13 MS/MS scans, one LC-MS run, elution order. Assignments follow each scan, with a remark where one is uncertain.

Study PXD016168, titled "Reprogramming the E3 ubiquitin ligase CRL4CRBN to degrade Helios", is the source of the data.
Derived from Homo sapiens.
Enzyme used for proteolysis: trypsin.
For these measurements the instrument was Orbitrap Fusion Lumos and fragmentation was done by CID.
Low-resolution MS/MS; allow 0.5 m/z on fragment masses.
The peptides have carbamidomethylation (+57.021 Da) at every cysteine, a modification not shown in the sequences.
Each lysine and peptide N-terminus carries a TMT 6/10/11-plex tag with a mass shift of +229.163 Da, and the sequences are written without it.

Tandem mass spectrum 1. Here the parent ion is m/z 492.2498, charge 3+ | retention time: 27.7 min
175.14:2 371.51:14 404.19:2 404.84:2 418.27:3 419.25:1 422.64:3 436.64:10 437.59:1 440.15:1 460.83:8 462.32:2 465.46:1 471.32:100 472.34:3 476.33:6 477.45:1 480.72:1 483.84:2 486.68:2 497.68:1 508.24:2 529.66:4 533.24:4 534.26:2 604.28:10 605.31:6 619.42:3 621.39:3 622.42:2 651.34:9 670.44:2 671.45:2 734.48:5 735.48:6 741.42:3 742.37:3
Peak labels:
- 418.27: y3 +QDR
- 533.24: y4 +D
- 604.28: y5 +A
- 741.42: y6 +H
- 371.51: y6(2+)
- 621.39: b3 +MM(+15.99)L
- 734.48: b4 +I
- 436.64: b5(2+) +H
- 471.32: b6(2+) +A
Sequences that fit:
1. MM(+15.99)LIHADQDR | 50%
2. M(+15.99)MLIHADQDR | 50%
The fragments leave the site open.
Observed mass: 1473.728 Da

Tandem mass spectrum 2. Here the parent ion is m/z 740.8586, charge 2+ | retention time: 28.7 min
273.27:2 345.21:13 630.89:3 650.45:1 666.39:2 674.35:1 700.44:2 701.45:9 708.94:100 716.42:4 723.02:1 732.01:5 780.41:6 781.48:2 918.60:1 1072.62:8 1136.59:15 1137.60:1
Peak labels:
- 780.41: y6
- 1136.59: y9 +LQD
- 345.21: b1 +N(+0.98)
- 701.45: b4 +LQD
- 732.01: precursor-18(2+)
- 781.48: y6 M+1
- 1137.60: y9 M+1
Sequences that fit:
1. N(+0.98)LQDAM(+15.99)QVCR | 45%
2. other | 55%
Observed mass: 1479.703 Da

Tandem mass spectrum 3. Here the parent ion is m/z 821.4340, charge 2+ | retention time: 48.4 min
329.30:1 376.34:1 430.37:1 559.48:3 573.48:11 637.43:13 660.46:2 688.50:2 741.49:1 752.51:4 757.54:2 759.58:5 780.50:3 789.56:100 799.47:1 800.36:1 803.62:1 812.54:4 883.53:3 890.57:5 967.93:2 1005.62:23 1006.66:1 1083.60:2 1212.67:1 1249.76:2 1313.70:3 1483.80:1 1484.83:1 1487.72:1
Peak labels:
- 376.34: y1 +K
- 637.43: y4 +GGM(+15.99)
- 752.51: y5 +N(+0.98)
- 883.53: y6 +M
- 1313.70: y10
- 329.30: b1 +V
- 430.37: b2 +T
- 559.48: b3 +E
- 660.46: b4 +T
- 759.58: b5 +V
- 890.57: b6 +M
- 1005.62: b7 +N(+0.98)
- 741.49: b5-18
- 812.54: precursor-18(2+)
- 1006.66: b7 M+1
Sequences that fit:
1. VTETVMN(+0.98)GGM(+15.99)K | 99%
Theoretical neutral mass: 1640.8519 Da; Intensity explained: 35%; Observed mass: 1640.853 Da

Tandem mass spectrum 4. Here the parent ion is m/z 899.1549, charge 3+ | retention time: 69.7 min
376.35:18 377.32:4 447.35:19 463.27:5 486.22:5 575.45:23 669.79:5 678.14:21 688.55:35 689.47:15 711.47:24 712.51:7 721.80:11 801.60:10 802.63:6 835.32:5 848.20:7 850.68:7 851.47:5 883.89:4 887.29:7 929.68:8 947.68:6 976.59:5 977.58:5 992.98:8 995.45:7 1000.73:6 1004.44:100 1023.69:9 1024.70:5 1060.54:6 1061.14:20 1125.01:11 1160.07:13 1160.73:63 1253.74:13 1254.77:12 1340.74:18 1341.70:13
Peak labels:
- 376.35: y1 +K
- 447.35: y2 +A
- 575.45: y3 +Q
- 688.55: y4 +I
- 801.60: y5 +I
- 929.68: y6 +Q
- 1000.73: y7 +A
- 678.14: y10(2+) +PQE
- 721.80: y11(2+) +S
- 992.98: y16(2+)
- 486.22: b2 +QQ
- 711.47: b4 +PQ
- 1023.69: b7 +PSQ
- 1253.74: b9 +TE
- 1340.74: b10 +S
- 848.20: b13(2+) +PQE
- 947.68: b15(2+) +AQ
- 1004.44: b16(2+) +I
- 1060.54: b17(2+) +I
- 1125.01: b18(2+) +Q
- 1160.07: b19(2+) +A
- 377.32: y1 M+1
- 689.47: y4 M+1
- 802.63: y5 M+1
- 1024.70: b7 M+1
- 1254.77: b9 M+1
- 1341.70: b10 M+1
Sequences that fit:
1. QQPQPSQTESPQEAQIIQAK picked at isotope +1 | 95%
Theoretical neutral mass: 2693.4390 Da; Intensity explained: 74%; Observed mass: 2694.443 Da (M+1 peak)

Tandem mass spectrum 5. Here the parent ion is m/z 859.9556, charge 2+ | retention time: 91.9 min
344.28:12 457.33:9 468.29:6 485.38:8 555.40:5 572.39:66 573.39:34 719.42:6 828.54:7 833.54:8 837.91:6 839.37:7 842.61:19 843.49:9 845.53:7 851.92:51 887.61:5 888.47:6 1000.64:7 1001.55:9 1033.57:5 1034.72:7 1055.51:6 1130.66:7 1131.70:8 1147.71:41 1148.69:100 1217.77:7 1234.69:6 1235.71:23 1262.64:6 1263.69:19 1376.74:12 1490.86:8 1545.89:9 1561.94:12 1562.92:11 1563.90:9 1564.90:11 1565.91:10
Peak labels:
- 485.38: y4
- 572.39: y5 +S
- 719.42: y6 +F
- 1033.57: y9 +SNL
- 1148.69: y10 +N(+0.98)
- 1262.64: y11 +N
- 344.28: b1 +N
- 457.33: b2 +L
- 887.61: b6
- 1000.64: b7 +L
- 1147.71: b8 +F
- 1234.69: b9 +S
- 468.29: y4-17
- 555.40: y5-17
- 1131.70: y10-17
- 1217.77: b9-17
- 851.92: precursor-17(2+)
Sequences that fit:
1. NLNN(+0.98)SNLFSPVNR | 55%
2. NLNNSN(+0.98)LFSPVNR | 30%
3. NLN(+0.98)NSNLFSPVNR | 10%
The fragments leave the site open.
Observed mass: 1717.897 Da

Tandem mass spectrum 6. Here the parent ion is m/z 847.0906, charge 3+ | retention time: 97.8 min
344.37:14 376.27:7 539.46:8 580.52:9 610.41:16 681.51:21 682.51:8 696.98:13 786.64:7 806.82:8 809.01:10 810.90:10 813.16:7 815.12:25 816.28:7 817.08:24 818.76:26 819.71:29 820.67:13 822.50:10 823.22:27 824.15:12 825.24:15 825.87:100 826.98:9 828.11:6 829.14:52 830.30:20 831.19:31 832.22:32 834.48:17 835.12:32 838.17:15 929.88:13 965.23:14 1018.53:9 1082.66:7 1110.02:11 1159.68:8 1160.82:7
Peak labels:
- 376.27: y1 +K
- 539.46: y2 +Y
- 610.41: y3 +A
- 681.51: y4 +A
- 818.76: y5 +H
- 1159.68: y8 +PLM
- 580.52: y8(2+)
- 831.19: b5
- 929.88: b14(2+)
- 965.23: b15(2+) +A
- 786.64: b12-18(2+)
- 682.51: y4 M+1
- 1160.82: y8 M+1
Sequences that fit:
1. VNCLDENGM(+15.99)TPLMHAAYK picked at isotope +1 | 75%
2. VNCLDEN(+0.98)GM(+15.99)TPLMHAAYK | 5%
3. other | 20%
Deamidation and a 13C precursor both add about 1 Da.
Observed mass: 2538.250 Da (M+1 peak)

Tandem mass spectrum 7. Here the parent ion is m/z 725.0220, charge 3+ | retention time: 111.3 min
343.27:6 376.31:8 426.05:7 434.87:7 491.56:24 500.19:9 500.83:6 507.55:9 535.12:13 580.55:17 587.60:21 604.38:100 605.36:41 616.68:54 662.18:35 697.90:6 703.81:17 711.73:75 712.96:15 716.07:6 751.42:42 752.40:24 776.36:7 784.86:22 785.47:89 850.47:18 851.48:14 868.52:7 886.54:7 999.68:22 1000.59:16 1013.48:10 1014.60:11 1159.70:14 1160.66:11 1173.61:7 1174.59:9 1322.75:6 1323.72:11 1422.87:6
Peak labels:
- 604.38: y6
- 751.42: y7 +M(+15.99)
- 376.31: y7(2+)
- 850.47: y8 +V
- 426.05: y8(2+)
- 1013.48: y9 +Y
- 507.55: y9(2+)
- 1173.61: y10 +C
- 587.60: y10(2+)
- 343.27: b1 +I
- 785.47: b5
- 886.54: b6 +T
- 1159.70: b8 +LC
- 580.55: b8(2+)
- 1322.75: b9 +Y
- 662.18: b9(2+)
- 711.73: b10(2+) +V
- 784.86: b11(2+) +M(+15.99)
- 999.68: b7 or b16(2+)
- 605.36: y6 M+1
- 752.40: y7 M+1
- 1160.66: b8 M+1
Sequences that fit:
1. IPDTETLCYVM(+15.99)PSSSAR picked at isotope +1 | 99%
Theoretical neutral mass: 2171.0441 Da; Intensity explained: 71%; Observed mass: 2172.044 Da (M+1 peak)

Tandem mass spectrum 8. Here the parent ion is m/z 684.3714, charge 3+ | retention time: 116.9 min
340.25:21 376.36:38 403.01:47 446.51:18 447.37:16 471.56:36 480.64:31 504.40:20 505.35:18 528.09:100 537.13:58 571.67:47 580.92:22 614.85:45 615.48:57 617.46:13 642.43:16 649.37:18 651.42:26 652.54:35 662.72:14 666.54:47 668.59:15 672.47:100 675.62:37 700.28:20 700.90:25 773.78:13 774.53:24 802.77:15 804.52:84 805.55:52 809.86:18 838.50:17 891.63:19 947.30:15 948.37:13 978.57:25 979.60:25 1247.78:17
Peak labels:
- 376.36: y1 +K
- 505.35: y2 +E
- 804.52: y5 +PDS
- 403.01: y5(2+)
- 891.63: y6 +S
- 446.51: y6(2+)
- 978.57: y7 +S
- 504.40: b2 +NC
- 617.46: b3 +I
- 537.13: b7(2+)
- 672.47: b10(2+) +SSP
- 528.09: b7-18(2+)
- 571.67: b8-18(2+)
- 614.85: b9-18(2+)
- 773.78: b12(2+) or y12(2+)
- 805.55: y5 M+1
Sequences that fit:
1. NCILQTLSSPDSEK picked at isotope +1 | 70%
2. NCILQ(+0.98)TLSSPDSEK | 25%
Deamidation and a 13C precursor both add about 1 Da.
Observed mass: 2050.092 Da (M+1 peak)

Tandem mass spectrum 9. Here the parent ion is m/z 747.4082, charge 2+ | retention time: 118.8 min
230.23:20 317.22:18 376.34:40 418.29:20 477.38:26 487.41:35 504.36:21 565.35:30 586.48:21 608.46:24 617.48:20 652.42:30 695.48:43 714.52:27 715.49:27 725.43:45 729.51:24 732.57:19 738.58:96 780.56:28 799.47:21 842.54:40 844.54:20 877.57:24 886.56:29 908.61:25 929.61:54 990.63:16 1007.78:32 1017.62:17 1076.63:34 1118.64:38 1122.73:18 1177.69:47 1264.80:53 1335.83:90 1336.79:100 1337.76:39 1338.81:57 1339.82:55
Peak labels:
- 376.34: y1 +K
- 477.38: y2 +T
- 608.46: y3 +M
- 695.48: y4 +S
- 842.54: y5 +F
- 929.61: y6 +S
- 1076.63: y7 +F
- 1177.69: y8 +T
- 317.22: b1 +S
- 418.29: b2 +T
- 565.35: b3 +F
- 652.42: b4 +S
- 799.47: b5 +F
- 886.56: b6 +S
- 1017.62: b7 +M
- 1118.64: b8 +T
- 738.58: precursor-18(2+)
Sequences that fit:
1. STFSFSMTK | 99%
Theoretical neutral mass: 1492.8001 Da; Intensity explained: 43%; Observed mass: 1492.802 Da

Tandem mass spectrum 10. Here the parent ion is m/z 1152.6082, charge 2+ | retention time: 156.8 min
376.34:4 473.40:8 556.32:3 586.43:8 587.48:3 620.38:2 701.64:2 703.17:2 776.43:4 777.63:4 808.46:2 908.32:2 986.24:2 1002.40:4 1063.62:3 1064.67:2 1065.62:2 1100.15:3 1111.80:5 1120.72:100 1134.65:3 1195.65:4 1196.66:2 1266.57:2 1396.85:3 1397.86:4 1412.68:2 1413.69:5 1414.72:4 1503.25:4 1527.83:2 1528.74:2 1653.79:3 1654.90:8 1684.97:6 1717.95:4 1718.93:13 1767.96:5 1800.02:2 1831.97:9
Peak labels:
- 376.34: y1 +K
- 473.40: y2 +P
- 586.43: y3 +L
- 701.64: y4 +D
- 1396.85: y10
- 620.38: b3 +M(+15.99)QD
- 808.46: b5 +TS
- 1717.95: b13
- 587.48: y3 M+1
Sequences that fit:
1. M(+15.99)QDTSVSFGYQLDLPK picked at isotope +1 | 65%
2. M(+15.99)QDTSVSFGYQ(+0.98)LDLPK | 15%
3. other | 20%
Deamidation and a 13C precursor both add about 1 Da.
Observed mass: 2303.202 Da (M+1 peak)

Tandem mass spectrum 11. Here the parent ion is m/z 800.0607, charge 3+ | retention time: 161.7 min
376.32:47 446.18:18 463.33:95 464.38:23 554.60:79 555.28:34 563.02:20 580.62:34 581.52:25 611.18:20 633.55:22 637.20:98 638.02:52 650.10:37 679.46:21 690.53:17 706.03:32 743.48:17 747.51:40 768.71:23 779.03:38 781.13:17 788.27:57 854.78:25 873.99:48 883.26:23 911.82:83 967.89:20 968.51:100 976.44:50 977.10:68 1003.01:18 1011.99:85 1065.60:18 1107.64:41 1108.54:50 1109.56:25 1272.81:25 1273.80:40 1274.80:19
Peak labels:
- 376.32: y1 +K
- 463.33: y2 +S
- 633.55: y4 +GL
- 690.53: y5 +G
- 747.51: y6 +G
- 788.27: y12(2+)
- 679.46: b4
- 1065.60: b8
- 854.78: b13(2+)
- 883.26: b14(2+) +G
- 911.82: b15(2+) +G
- 967.89: b16(2+) +L
- 446.18: y2-17
- 873.99: b14-18(2+)
- 464.38: y2 M+1
Sequences that fit:
1. CFAASGLEFDCYGGGLSK picked at isotope +1 | 90%
Theoretical neutral mass: 2396.1546 Da; Intensity explained: 35%; Observed mass: 2397.160 Da (M+1 peak)

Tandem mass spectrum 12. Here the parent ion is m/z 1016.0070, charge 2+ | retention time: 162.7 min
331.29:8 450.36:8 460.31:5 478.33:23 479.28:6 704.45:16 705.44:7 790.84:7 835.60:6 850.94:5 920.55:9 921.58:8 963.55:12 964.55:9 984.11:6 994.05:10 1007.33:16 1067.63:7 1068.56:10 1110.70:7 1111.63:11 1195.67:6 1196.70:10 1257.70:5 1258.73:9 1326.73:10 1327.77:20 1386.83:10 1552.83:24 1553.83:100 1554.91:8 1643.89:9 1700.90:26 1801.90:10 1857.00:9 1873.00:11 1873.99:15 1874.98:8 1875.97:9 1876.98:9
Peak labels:
- 920.55: y7
- 1067.63: y8 +F
- 1195.67: y9 +Q
- 1326.73: y10 +M
- 1552.83: y12 +PE
- 331.29: b1 +T
- 478.33: b2 +F
- 704.45: b4 +PE
- 835.60: b5 +M
- 963.55: b6 +Q
- 1110.70: b7 +F
- 1257.70: b8 +F
- 460.31: b2-18
- 450.36: a2
- 1007.33: precursor-17(2+)
- 479.28: b2 M+1
- 705.44: b4 M+1
- 964.55: b6 M+1
Sequences that fit:
1. TFPEMQFFQQENVR picked at isotope +1 | 55%
2. TFPEMQFFQ(+0.98)QENVR | 25%
3. TFPEMQ(+0.98)FFQQENVR | 5%
4. TFPEMQFFQQ(+0.98)ENVR | 5%
Deamidation and a 13C precursor both add about 1 Da.
Observed mass: 2029.999 Da (M+1 peak)

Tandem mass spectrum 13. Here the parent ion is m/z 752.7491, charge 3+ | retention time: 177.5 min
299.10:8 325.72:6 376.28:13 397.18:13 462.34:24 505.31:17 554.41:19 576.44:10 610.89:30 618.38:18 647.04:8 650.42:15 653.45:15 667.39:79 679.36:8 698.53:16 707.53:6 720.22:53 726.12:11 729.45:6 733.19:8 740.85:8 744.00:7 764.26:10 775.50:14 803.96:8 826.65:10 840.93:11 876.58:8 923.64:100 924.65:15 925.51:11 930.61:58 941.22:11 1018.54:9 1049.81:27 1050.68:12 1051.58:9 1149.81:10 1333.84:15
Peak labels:
- 698.53: y6
- 826.65: y8 +GA
- 923.64: y9 +P
- 462.34: y9(2+)
- 1149.81: y11 +LL
- 803.96: y16(2+)
- 930.61: y18(2+) +PR
- 397.18: b1 +S(+79.97)
- 650.42: b3 +PR
- 554.41: b8(2+)
- 610.89: b9(2+) +L
- 667.39: b10(2+) +L
- 729.45: b4-18
- 505.31: b8-98(2+)
- 618.38: b10-98(2+)
- 1333.84: b10 or y13-18
- 720.22: precursor-98(3+)
- 924.65: y9 M+1
Sequences that fit:
1. S(+79.97)PRPTGSDLLPGAPILSLR | 98%
Theoretical neutral mass: 2255.2242 Da; Intensity explained: 69%; Observed mass: 2255.225 Da